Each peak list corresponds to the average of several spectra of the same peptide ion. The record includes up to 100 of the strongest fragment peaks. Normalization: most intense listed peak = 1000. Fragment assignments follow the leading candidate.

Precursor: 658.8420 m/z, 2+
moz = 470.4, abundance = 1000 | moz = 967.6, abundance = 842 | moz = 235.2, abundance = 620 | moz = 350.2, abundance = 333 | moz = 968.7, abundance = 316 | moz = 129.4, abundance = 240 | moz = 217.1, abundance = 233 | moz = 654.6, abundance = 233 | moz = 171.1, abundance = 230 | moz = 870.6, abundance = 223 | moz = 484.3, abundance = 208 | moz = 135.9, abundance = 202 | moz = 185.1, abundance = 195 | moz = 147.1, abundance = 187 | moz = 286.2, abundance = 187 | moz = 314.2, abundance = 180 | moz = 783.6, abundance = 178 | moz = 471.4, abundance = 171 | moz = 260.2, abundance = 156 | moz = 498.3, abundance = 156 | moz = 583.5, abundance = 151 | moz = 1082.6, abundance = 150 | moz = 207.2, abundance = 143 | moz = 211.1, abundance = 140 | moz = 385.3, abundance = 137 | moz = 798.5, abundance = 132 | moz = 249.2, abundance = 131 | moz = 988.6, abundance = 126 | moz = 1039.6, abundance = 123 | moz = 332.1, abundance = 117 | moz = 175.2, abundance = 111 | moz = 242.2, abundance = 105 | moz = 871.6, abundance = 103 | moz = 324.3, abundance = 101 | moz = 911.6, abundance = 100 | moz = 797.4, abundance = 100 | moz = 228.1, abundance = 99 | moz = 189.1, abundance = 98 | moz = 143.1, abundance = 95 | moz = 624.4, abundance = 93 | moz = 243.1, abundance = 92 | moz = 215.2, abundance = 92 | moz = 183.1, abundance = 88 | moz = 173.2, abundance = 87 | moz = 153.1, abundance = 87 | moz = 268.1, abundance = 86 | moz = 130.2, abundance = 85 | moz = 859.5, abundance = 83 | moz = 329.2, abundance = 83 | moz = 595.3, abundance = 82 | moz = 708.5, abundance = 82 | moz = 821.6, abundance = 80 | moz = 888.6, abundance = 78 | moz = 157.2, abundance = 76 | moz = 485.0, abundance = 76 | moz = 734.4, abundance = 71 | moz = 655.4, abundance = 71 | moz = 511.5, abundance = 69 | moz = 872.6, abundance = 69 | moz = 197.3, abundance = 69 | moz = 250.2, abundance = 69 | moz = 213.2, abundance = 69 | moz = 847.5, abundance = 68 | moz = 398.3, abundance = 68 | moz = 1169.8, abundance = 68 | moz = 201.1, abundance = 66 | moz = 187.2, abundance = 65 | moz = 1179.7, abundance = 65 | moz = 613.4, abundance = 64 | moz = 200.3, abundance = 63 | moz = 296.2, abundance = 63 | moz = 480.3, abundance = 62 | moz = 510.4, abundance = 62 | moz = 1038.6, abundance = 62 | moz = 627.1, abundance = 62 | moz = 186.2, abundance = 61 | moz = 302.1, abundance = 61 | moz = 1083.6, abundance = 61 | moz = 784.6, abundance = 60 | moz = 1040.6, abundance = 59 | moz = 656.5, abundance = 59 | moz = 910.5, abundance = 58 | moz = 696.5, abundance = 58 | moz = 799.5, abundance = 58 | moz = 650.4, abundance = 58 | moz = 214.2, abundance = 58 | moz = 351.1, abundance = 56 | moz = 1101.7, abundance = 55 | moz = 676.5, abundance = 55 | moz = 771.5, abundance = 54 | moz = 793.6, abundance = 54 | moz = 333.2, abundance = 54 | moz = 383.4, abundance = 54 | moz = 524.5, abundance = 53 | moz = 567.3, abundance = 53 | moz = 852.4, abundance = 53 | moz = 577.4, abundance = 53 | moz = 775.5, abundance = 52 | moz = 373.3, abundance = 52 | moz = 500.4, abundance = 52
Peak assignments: 147.1 [y1], 260.2 [y2], 373.3 [y3], 470.4 [y4], 583.5 [y5], 654.6 [y6], 783.6 [y7], 870.6 [y8], 967.6 [y9], 484.3 [y9^2+], 1082.6 [y10], 1169.8 [y11], 235.2 [b2], 350.2 [b3], 734.4 [b7], 847.5 [b8], 242.2 [y2-18], 217.1 [b2-18], 332.1 [b3-18], 1039.6 [b10-18], 207.2 [a2], 351.1 [b3 isotope], 471.4 [y4 isotope], 655.4 [y6 isotope], 784.6 [y7 isotope], 871.6 [y8 isotope], 968.7 [y9 isotope], 1040.6 [b10-18 isotope], 1083.6 [y10 isotope]
Ranked matches: {"M(ox)SDPSEALPLLK": 0.99}
Mods: oxidation on M1
Formula: C57H97N13O20S
Calculated monoisotopic mass: 1315.6694 Da
Backbone bonds with an ion: 11 of 11

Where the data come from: The sample material stems from Zea mays. Fragmentation: HCD. Fragment m/z values are accurate only to about 0.5.